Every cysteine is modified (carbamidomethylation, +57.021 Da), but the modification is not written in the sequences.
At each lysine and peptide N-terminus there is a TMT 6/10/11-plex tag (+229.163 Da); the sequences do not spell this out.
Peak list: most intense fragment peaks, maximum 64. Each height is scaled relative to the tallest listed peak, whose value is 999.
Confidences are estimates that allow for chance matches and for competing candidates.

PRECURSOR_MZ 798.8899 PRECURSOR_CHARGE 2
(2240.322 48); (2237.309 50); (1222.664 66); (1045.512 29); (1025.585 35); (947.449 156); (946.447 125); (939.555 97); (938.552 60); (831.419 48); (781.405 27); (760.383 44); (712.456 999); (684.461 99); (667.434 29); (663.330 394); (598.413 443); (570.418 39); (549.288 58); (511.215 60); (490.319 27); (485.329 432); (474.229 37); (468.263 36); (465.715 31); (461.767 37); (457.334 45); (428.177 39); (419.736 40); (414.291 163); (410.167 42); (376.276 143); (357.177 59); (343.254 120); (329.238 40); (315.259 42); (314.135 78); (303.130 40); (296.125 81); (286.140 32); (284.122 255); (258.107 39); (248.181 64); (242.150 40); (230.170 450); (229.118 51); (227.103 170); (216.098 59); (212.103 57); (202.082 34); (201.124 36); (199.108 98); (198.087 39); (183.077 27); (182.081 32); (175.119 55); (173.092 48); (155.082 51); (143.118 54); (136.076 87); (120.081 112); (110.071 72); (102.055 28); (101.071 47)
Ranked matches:
1. DGFNPADVEAGLY 0.80
Measured neutral mass: 1595.765 Da
Peak labels: 230.170: tag ion, 663.330: b4, 946.447: b7, 120.081: F immonium, 136.076: Y immonium, 549.288: b3, 831.419: b6, 760.383: b5, 182.081: y1, 1045.512: b8, 102.055: E immonium

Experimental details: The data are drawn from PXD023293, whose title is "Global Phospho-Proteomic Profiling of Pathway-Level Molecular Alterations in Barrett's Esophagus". The specimen is from Homo sapiens. Recorded for this sample: material: esophageal biopsy; multiplexed: Barrett's esophagus, paired adjacent normal and non-Barrett's control biopsies. The proteins had been digested by trypsin. Measurements were performed with Q Exactive HF-X as the instrument. The peak lists were processed by MaxQuant, which moves fragments of known charge to their 1+ m/z.